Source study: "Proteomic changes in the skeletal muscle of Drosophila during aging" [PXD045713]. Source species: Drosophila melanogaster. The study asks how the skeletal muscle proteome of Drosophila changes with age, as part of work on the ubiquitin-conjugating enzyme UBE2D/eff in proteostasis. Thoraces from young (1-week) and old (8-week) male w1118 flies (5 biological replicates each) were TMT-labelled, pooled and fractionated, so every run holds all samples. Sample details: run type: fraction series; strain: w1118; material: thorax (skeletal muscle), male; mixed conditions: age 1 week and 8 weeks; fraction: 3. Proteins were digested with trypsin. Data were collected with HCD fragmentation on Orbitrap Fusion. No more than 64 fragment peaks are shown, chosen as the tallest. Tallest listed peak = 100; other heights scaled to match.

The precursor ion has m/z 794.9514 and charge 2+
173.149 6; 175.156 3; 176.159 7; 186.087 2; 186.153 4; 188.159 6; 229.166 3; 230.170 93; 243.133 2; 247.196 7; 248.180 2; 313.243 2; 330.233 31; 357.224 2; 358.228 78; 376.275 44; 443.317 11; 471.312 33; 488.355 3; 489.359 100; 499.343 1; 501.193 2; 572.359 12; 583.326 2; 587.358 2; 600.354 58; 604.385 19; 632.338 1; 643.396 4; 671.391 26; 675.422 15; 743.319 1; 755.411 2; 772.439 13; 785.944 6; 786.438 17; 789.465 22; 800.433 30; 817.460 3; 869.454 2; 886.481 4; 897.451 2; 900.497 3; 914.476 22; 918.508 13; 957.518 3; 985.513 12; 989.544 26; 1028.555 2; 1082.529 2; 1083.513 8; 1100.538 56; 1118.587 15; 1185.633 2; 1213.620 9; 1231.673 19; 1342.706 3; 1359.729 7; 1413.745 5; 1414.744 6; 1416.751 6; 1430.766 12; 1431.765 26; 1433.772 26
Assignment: (+229.16)-QLEAENADLK(+229.16) [firm, 99%]
PTMs: a TMT 6/10/11-plex tag on the N-terminus and a TMT 6/10/11-plex tag on K10; Matched intensity: 84%; Protein's organism: Drosophila melanogaster; Order taken from the database: none
Marked peaks: 489.359 [y2+]; 230.170 [tag ion]; 358.228 [b1+]; 600.354 [b3+]; 1100.538 [b8+]; 376.275 [y1+]; 471.312 [b2+]; 330.233 [a1+]; 800.433 [b5+]; 989.544 [y7+]; 671.391 [b4+]; 914.476 [b6+]; 789.465 [y5+]; 1231.673 [y9+]; 604.385 [y3+]; 786.438 [precursor-NH3++]; 1118.587 [y8+]; 675.422 [y4+]; 918.508 [y6+]; 772.439 [y5-NH3+]; 985.513 [b7+]; 572.359 [a3+]; 443.317 [a2+]; 1213.620 [b9+]; 1083.513 [b8-NH3+]; 785.944 [precursor-H2O++]; 643.396 [a4+]; 886.481 [a6+]; 957.518 [a7+]; 900.497 [y6-H2O+]; 1082.529 [b8-H2O+]; 587.358 [y3-NH3+]; 243.133 [int LE]; 186.087 [int NA]; 583.326 [b3-NH3+]; 897.451 [b6-NH3+]; 1185.633 [a9+]